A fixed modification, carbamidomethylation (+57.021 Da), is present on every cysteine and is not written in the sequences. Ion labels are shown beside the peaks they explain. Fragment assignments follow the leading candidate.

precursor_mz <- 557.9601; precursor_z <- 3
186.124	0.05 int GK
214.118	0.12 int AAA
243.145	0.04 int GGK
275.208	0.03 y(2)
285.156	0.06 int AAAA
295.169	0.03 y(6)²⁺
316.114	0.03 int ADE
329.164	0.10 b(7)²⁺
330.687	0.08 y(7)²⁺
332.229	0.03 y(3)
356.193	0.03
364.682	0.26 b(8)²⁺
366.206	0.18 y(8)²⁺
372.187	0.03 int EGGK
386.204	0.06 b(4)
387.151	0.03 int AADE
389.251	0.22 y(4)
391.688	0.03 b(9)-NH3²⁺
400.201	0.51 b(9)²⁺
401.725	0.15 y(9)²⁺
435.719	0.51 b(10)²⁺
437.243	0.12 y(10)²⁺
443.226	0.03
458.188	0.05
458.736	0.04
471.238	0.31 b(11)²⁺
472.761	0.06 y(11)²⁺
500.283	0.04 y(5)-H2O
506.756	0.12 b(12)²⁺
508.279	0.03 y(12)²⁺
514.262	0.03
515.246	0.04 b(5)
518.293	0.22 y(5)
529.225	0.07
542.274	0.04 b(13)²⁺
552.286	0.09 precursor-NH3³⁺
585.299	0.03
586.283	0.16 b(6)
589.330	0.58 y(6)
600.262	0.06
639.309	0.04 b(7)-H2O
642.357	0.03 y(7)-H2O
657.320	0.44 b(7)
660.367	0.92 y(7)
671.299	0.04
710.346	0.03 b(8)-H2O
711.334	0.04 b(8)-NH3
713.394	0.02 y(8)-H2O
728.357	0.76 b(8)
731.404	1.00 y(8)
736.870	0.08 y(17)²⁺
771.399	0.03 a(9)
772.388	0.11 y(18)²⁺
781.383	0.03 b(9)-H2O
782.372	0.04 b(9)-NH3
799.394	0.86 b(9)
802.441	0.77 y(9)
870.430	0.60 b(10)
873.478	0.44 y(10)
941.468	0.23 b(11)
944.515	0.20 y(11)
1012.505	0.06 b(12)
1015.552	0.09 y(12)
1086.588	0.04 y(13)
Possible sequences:
1. KAADEAAAAAAAAAEGGKK, 99%
Modifications: none
Molecular formula: C69H118N22O26
Precursor mass error: -0.2 ppm
Intensity explained: 97%
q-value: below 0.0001
Neutral mass: 1670.858 Da
Residues whose order the peaks leave open: A3-D4

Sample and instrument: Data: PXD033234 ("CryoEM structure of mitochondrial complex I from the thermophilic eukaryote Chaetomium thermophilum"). The sample was prepared from Thermochaetoides thermophila. Conditions of this sample: material: purified mitochondrial complex I. The digestion used trypsin. MS/MS on Orbitrap Fusion Lumos, fragmentation by HCD.